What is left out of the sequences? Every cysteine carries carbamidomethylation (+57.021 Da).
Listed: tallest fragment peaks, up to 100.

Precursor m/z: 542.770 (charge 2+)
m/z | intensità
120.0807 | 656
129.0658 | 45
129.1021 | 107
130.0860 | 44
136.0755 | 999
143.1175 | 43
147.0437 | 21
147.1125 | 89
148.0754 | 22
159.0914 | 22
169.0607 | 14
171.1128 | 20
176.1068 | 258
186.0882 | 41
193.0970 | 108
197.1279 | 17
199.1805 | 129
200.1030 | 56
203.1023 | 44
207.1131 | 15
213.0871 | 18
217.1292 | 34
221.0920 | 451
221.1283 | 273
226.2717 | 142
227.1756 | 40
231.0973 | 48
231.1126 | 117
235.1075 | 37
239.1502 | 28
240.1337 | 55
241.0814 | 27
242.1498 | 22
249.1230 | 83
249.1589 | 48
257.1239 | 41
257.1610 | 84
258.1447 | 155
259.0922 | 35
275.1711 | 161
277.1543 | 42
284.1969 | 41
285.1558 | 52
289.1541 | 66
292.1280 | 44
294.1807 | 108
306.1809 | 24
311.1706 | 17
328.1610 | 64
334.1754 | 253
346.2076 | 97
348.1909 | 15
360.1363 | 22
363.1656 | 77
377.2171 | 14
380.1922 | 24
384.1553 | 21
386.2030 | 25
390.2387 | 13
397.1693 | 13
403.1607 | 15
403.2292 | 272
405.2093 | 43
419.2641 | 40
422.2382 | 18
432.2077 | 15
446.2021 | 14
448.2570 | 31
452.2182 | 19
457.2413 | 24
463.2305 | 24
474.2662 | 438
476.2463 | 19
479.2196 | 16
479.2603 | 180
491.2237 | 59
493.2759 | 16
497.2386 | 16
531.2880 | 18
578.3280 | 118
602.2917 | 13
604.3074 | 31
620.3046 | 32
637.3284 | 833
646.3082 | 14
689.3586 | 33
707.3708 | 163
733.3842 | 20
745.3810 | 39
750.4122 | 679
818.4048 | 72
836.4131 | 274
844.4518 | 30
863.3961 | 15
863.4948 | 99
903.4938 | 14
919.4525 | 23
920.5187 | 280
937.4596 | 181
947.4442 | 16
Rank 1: FTEEVGQFK (99%)
Modifications: none
Formula: C50H73N11O16
Calculated mass: 1083.5237 Da
Bonds covered: 8 of 8
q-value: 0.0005
Protein: isoleucine--tRNA ligase (CHLRE_16g651750v5, A8J9F3)
Position in protein: 381-389
Neutral mass: 1083.525 Da
Residues the ladder does not order: none
Annotated peaks:
ion	m/z
y1	147.1125
y2	294.1807
y3	422.2382
y4	479.2603
y4²⁺	240.1337
y5	578.3280
y6	707.3708
y7	836.4131
y8	937.4596
b2	249.1230
y1-H2O	129.1021
y1-NH3	130.0860
y2-NH3	277.1543
y3-NH3	405.2093
y6-H2O	689.3586
y7-H2O	818.4048
y8-H2O	919.4525
b2-H2O	231.1126
a2	221.1283
int. VGQ	285.1558
int. TEE	360.1363
imm. F	120.0807

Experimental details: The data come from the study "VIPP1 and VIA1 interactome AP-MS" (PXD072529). The study covers Synechocystis sp. PCC 6803 and Chlamydomonas reinhardtii. Sample conditions: extract: co-immunoprecipitation eluate, in-gel trypsin digest. Protein cleavage by trypsin. Fragmented using HCD.